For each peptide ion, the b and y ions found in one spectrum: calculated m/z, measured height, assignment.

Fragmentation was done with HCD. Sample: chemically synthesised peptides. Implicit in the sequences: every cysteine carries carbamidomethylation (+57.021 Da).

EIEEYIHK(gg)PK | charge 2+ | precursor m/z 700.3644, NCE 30
147.113 (9) (y1) / 243.134 (44) (b2) / 244.166 (78) (y2) / 368.727 (3) (y5²⁺) / 372.177 (21) (b3) / 450.259 (17) (y6²⁺) / 486.303 (87) (y3) / 501.219 (27) (b4)
514.780 (24) (y7²⁺) / 579.301 (73) (y8²⁺) / 623.362 (100) (y4) / 635.843 (31) (y9²⁺) / 664.282 (22) (b5) / 736.446 (69) (y5) / 777.367 (6) (b6) / 899.510 (71) (y6)
914.425 (51) (b7) / 1028.552 (58) (y7) / 1156.563 (28) (b8) / 1157.595 (88) (y8)

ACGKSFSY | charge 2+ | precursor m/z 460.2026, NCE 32
182.081 (100) (y1) / 209.099 (1) (b4²⁺) / 232.075 (31) (b2) / 269.113 (51) (y2) / 289.096 (4) (b3) / 416.182 (9) (y3) / 417.191 (4) (b4) / 424.684 (12) (y7²⁺)
503.214 (3) (y4) / 504.223 (8) (b5) / 631.309 (5) (y5) / 651.292 (7) (b6) / 688.330 (57) (y6) / 738.324 (7) (b7) / 848.361 (8) (y7)

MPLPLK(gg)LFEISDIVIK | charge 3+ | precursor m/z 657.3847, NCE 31
147.113 (19) (y1) / 229.101 (21) (b2) / 260.197 (27) (y2) / 337.708 (1) (y6²⁺) / 342.185 (100) (b3) / 359.265 (18) (y3) / 394.250 (4) (y7²⁺) / 397.733 (11) (b6²⁺)
439.237 (5) (b4) / 454.275 (12) (b7²⁺) / 472.349 (17) (y4) / 527.810 (6) (b8²⁺) / 532.305 (4) (y9²⁺) / 552.321 (17) (b5) / 587.376 (15) (y5) / 592.331 (8) (b9²⁺)
648.873 (3) (b10²⁺) / 674.408 (79) (y6) / 692.389 (2) (b11²⁺) / 709.916 (9) (y11²⁺) / 749.902 (4) (b12²⁺) / 766.458 (5) (y12²⁺) / 787.492 (67) (y7) / 794.459 (17) (b6)
814.985 (83) (y13²⁺) / 871.527 (17) (y14²⁺) / 907.543 (15) (b7) / 916.535 (55) (y8) / 920.053 (20) (y15²⁺) / 1054.612 (4) (b8) / 1063.603 (33) (y9) / 1176.688 (12) (y10)
1183.654 (6) (b9) / 1418.825 (2) (y11) / 1628.962 (1) (y13)

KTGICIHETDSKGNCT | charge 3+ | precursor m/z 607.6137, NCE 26
120.066 (7) (y1) / 230.150 (5) (b2) / 280.096 (8) (y2) / 405.718 (25) (b7²⁺) / 451.161 (3) (y4) / 470.239 (23) (b8²⁺) / 520.763 (9) (b9²⁺) / 574.735 (12) (y10²⁺)
578.277 (10) (b10²⁺) / 621.793 (4) (b11²⁺) / 666.288 (13) (y6) / 673.370 (9) (b6) / 685.840 (4) (b12²⁺) / 711.293 (13) (y12²⁺) / 767.835 (3) (y13²⁺) / 781.315 (7) (y7)
796.346 (54) (y14²⁺) / 810.429 (6) (b7) / 846.869 (100) (y15²⁺) / 851.388 (6) (b15²⁺) / 882.362 (21) (y8) / 1011.405 (13) (y9) / 1148.464 (5) (y10)

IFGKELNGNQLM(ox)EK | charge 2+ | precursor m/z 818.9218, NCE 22
147.113 (9) (y1) / 261.160 (14) (b2) / 276.155 (16) (y2) / 423.191 (23) (y3) / 446.276 (14) (b4) / 575.319 (27) (b5) / 660.335 (10) (y11²⁺) / 688.403 (31) (b6)
688.846 (100) (y12²⁺) / 762.380 (41) (y13²⁺) / 802.446 (22) (b7) / 835.398 (37) (y7) / 949.441 (41) (y8) / 1062.525 (23) (y9) / 1191.567 (41) (y10) / 1214.653 (12) (b11)
1361.688 (14) (b12) / 1376.684 (13) (y12)

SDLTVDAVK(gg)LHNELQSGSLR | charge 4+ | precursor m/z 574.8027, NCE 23
175.119 (3) (y1) / 203.066 (43) (b2) / 260.148 (10) (y5²⁺) / 288.203 (2) (y2) / 316.150 (20) (b3) / 324.177 (9) (y6²⁺) / 375.235 (6) (y3) / 417.198 (14) (b4)
432.257 (25) (y4) / 499.271 (4) (y12³⁺) / 512.927 (3) (b13³⁺) / 516.266 (5) (b5) / 519.289 (92) (y5) / 532.294 (6) (y13³⁺) / 550.621 (10) (b14³⁺) / 555.973 (8) (y14³⁺)
570.791 (47) (y10²⁺) / 593.307 (15) (b15³⁺) / 594.315 (16) (y15³⁺) / 622.318 (5) (b16³⁺) / 627.333 (44) (y11²⁺) / 631.293 (5) (b6) / 647.347 (31) (y6) / 661.020 (66) (y17³⁺)
698.715 (100) (y18³⁺) / 702.330 (6) (b7) / 737.057 (11) (y19³⁺) / 748.402 (22) (y12²⁺) / 768.886 (10) (b13²⁺) / 797.937 (7) (y13²⁺) / 801.399 (3) (b8) / 825.428 (15) (b14²⁺)
833.455 (10) (y14²⁺) / 889.474 (7) (y8) / 890.969 (22) (y15²⁺) / 940.503 (9) (y16²⁺) / 991.027 (3) (y17²⁺)

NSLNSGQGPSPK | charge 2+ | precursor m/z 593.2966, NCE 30
147.113 (2) (y1) / 202.082 (41) (b2) / 244.166 (16) (y2) / 315.166 (32) (b3) / 331.198 (3) (y3) / 428.250 (7) (y4) / 429.209 (5) (b4) / 436.217 (3) (y9²⁺)
485.272 (24) (y5) / 492.759 (7) (y10²⁺) / 516.241 (2) (b5) / 536.275 (1) (y11²⁺) / 613.330 (5) (y6) / 670.352 (29) (y7) / 757.384 (57) (y8) / 855.396 (5) (b9)
871.427 (100) (y9) / 984.511 (29) (y10) / 1071.543 (2) (y11)

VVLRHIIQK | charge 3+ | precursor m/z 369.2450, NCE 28
147.113 (26) (y1) / 199.144 (12) (b2) / 251.173 (2) (y4²⁺) / 275.171 (23) (y2) / 303.198 (7) (b5²⁺) / 319.703 (2) (y5²⁺) / 359.740 (7) (b6²⁺) / 388.255 (19) (y3)
397.753 (7) (y6²⁺) / 416.282 (3) (b7²⁺) / 454.295 (100) (y7²⁺) / 468.329 (8) (b4) / 480.311 (2) (b8²⁺) / 501.340 (6) (y4) / 503.830 (91) (y8²⁺) / 605.388 (23) (b5)
638.398 (4) (y5) / 718.472 (6) (b6) / 794.500 (2) (y6) / 831.556 (3) (b7)

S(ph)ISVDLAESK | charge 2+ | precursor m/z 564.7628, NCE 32
147.113 (22) (y1) / 234.145 (72) (y2) / 281.090 (11) (b2) / 363.187 (19) (y3) / 368.122 (3) (b3) / 434.225 (31) (y4) / 547.309 (28) (y5) / 662.336 (100) (y6)
761.404 (27) (y7) / 848.436 (74) (y8)

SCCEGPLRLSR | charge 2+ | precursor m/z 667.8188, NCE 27
175.119 (27) (y1) / 248.070 (17) (b2) / 262.151 (6) (y2) / 375.235 (11) (y3) / 399.751 (100) (y7²⁺) / 408.101 (5) (b3) / 464.272 (3) (y8²⁺) / 480.705 (2) (b8²⁺)
537.143 (11) (b4) / 544.287 (8) (y9²⁺) / 580.763 (2) (b10²⁺) / 594.165 (3) (b5) / 624.303 (3) (y10²⁺) / 798.494 (10) (y7) / 960.403 (8) (b8) / 1073.487 (5) (b9)
1160.519 (21) (b10)

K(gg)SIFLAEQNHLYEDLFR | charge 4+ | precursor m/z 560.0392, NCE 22
175.119 (1) (y1) / 295.668 (2) (b4²⁺) / 322.187 (6) (y2) / 330.177 (3) (b2) / 352.211 (5) (b5²⁺) / 387.729 (6) (b6²⁺) / 435.271 (4) (y3) / 443.261 (22) (b3)
452.250 (3) (b7²⁺) / 488.569 (4) (y11³⁺) / 512.248 (11) (y12³⁺) / 516.280 (1) (b8²⁺) / 546.777 (2) (y8²⁺) / 549.942 (11) (y13³⁺) / 590.330 (54) (b4) / 598.965 (13) (y14³⁺)
603.799 (9) (y9²⁺) / 641.831 (2) (b10²⁺) / 667.828 (22) (y10²⁺) / 679.341 (7) (y5) / 698.373 (6) (b11²⁺) / 703.414 (29) (b5) / 732.349 (57) (y11²⁺) / 767.868 (100) (y12²⁺)
774.451 (11) (b6) / 779.904 (5) (b12²⁺) / 824.410 (30) (y13²⁺) / 842.404 (3) (y6) / 844.426 (2) (b13²⁺) / 897.944 (9) (y14²⁺) / 901.939 (3) (b14²⁺) / 903.493 (2) (b7)
955.488 (1) (y7)

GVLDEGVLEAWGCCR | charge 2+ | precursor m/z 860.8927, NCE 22
157.097 (6) (b2) / 175.119 (4) (y1) / 270.181 (7) (b3) / 335.150 (9) (y2) / 385.208 (9) (b4) / 495.180 (13) (y3) / 514.251 (19) (b5) / 552.202 (77) (y4)
571.272 (9) (b6) / 668.792 (4) (y11²⁺) / 670.341 (41) (b7) / 726.306 (10) (y12²⁺) / 738.281 (64) (y5) / 782.848 (24) (y13²⁺) / 783.425 (24) (b8) / 809.318 (64) (y6)
912.467 (25) (b9) / 938.361 (69) (y7) / 983.504 (30) (b10) / 1051.445 (100) (y8) / 1150.513 (14) (y9) / 1169.584 (26) (b11) / 1207.535 (38) (y10) / 1226.605 (5) (b12)
1336.577 (12) (y11) / 1386.636 (3) (b13) / 1451.604 (16) (y12) / 1546.667 (2) (b14) / 1564.688 (3) (y13)

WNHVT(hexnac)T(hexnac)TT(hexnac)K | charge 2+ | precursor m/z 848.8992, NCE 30
301.130 (10) (b2) / 438.188 (90) (b3) / 537.257 (100) (b4) / 552.288 (18) (y3)

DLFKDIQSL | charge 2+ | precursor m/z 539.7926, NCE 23
132.102 (31) (y1) / 219.134 (100) (y2) / 229.118 (28) (b2) / 347.193 (6) (y3) / 376.187 (4) (b3) / 430.729 (24) (b7²⁺) / 474.245 (22) (b8²⁺) / 619.309 (5) (b5)
703.398 (10) (y6) / 732.393 (25) (b6) / 850.467 (52) (y7) / 860.451 (98) (b7) / 947.483 (27) (b8)